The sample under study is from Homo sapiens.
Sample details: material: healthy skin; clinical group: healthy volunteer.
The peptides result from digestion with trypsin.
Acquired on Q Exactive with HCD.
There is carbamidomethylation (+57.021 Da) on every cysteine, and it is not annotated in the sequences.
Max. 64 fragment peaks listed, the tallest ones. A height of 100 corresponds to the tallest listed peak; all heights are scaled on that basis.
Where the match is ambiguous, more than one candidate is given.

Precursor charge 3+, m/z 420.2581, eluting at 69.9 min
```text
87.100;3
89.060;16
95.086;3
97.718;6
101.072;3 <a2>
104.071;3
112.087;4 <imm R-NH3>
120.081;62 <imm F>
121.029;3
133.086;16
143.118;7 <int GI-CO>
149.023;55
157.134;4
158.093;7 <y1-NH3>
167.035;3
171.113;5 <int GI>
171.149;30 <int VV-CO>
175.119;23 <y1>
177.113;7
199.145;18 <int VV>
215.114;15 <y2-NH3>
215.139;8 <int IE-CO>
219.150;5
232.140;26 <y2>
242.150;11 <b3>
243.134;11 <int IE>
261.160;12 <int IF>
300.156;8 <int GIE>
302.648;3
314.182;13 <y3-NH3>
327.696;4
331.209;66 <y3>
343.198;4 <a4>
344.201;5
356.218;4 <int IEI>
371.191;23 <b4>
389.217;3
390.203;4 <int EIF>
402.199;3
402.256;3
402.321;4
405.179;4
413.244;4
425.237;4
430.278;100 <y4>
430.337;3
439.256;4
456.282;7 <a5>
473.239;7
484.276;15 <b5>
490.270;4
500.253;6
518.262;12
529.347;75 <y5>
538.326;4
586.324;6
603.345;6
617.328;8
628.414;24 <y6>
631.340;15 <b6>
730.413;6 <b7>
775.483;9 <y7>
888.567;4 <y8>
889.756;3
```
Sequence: AGIEIFVVVVGR
Match probability: 0.90
Other possibilities: -
Mods: none | Molecular formula: C59H99N15O15 | Calculated mass: 1257.7445 Da | Precursor mass error: +6.3 ppm | Share of listed intensity explained: 73% | Species: Homo sapiens | Observed mass: 1257.752 Da | Residues the ladder does not order: A1-I3